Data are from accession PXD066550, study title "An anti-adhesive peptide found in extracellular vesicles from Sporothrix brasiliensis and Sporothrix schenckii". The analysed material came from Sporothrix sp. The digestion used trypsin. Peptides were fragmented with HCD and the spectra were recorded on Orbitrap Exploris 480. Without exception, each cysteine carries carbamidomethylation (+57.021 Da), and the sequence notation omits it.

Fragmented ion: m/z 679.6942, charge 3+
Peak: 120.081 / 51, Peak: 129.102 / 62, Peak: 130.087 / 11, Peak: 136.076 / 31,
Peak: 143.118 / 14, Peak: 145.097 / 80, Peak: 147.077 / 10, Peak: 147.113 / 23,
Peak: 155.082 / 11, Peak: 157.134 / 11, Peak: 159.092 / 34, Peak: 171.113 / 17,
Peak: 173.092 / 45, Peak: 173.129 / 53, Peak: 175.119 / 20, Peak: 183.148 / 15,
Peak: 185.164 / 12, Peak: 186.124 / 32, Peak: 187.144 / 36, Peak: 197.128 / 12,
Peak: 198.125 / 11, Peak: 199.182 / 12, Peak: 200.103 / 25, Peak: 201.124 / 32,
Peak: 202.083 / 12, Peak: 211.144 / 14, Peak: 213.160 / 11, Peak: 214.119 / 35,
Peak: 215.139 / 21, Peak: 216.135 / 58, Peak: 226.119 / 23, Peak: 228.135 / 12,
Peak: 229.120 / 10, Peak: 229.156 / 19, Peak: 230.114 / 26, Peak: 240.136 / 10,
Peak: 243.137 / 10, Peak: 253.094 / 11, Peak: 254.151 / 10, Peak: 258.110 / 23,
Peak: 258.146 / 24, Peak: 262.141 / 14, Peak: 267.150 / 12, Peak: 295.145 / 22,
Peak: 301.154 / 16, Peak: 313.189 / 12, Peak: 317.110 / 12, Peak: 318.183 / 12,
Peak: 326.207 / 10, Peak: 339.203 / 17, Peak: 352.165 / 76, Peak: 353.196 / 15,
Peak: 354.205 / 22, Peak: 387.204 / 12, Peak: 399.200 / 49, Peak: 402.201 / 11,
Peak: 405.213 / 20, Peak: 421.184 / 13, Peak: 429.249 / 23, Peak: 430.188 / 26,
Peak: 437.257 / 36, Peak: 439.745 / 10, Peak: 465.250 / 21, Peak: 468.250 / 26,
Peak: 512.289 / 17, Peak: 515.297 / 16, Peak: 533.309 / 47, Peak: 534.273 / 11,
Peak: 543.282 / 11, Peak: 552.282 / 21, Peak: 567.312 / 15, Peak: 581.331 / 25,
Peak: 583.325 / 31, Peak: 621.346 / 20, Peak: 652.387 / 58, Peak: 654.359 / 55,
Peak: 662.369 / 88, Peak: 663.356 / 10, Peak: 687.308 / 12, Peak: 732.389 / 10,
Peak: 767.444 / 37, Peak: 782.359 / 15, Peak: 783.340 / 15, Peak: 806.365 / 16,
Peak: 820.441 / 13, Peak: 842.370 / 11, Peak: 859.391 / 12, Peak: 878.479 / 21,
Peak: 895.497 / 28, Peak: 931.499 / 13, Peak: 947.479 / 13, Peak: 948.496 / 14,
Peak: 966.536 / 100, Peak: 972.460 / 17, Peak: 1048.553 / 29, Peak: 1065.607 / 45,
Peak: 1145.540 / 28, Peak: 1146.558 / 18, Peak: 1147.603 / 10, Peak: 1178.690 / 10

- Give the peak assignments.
  y1 at 147.113; y2 at 262.141; y3 at 399.200; y3++ at 200.103; y4 at 512.289; y5 at 583.325; y6 at 654.359; y7 at 767.444; y8 at 895.497; y9 at 966.536; y10 at 1065.607; y10++ at 533.309; y11 at 1178.690; b2 at 173.092; b3 at 301.154; b4 at 430.188; b5 at 543.282; b8 at 859.391; b9 at 972.460; y1-H2O at 129.102; y1-NH3 at 130.087; y8-NH3 at 878.479; y8-NH3++ at 439.745; y11-NH3++ at 581.331; b2-H2O at 155.082; a2 at 145.097; a4 at 402.201; internal-AQL at 313.189; internal-DSN at 317.110

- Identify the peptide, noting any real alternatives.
  TAQELDSNLVAQLAALHDK - 0.99

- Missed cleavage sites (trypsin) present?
  None present.

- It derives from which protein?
  Tryptophan synthase (TRP3_1, A0ABP0BJX6, Sporothrix eucalyptigena), residues 298 to 316.

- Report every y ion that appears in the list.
  y1, y2, y3, y4, y5, y6, y7, y8, y9, y10 and y11.

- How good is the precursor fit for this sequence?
  The theoretical m/z is 679.6919, which gives an error of +3.4 ppm.